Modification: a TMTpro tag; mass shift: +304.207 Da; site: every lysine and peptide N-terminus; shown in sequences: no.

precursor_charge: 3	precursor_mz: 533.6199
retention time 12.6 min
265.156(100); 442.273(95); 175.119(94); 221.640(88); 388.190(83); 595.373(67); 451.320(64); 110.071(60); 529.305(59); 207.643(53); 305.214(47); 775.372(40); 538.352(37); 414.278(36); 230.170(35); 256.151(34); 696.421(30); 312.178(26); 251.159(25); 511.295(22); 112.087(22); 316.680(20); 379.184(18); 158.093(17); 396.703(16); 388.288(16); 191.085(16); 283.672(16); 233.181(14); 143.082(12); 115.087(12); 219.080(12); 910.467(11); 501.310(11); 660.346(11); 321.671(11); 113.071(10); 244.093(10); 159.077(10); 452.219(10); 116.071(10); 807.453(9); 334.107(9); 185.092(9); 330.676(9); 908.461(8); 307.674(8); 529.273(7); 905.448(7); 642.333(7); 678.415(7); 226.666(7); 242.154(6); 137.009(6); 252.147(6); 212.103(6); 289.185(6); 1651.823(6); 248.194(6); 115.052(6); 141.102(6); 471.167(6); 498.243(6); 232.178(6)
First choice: HSMDQTGSK
Estimated probability: 0.99
Backbone bonds with an ion: 8 of 8 | Species: Homo sapiens | Residues whose order the peaks leave open: none
Assignments:
110.07: immonium H
159.08: int TG
191.09: int SM-CO
219.08: int SM
221.64: b1^2
244.09: int DQ
256.15: b2-H2O^2
265.16: b2^2
289.19: y3-H2O^2
305.21: cleaved tag
321.67: b3-H2O^2
330.68: b3^2
334.11: int SMD
379.18: b4-H2O^2
388.19: b4^2
414.28: a1
442.27: b1
451.32: y1
452.22: b5^2
501.31: a2
511.30: b2-H2O
529.31: b2
538.35: y2
595.37: y3
642.33: b3-H2O
660.35: b3
678.42: y4-H2O
696.42: y4
775.37: b4
807.45: y5-NH3

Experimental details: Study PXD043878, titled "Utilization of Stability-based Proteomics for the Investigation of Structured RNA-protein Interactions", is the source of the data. The sample originates from Homo sapiens. LNCaP nuclear lysates treated with RNA ligands; SPROX, TPP or triple helix pulldown; iFASP digestion, TMT 16-plex labelling, offline C18 cleanup; LC-MS/MS on Orbitrap Exploris 480. Conditions of this sample: strain: LNCaP; material: nuclear lysate. Proteolytic enzyme: trypsin. The peptide ions were fragmented by HCD; the mass spectrometer was Orbitrap Exploris 480.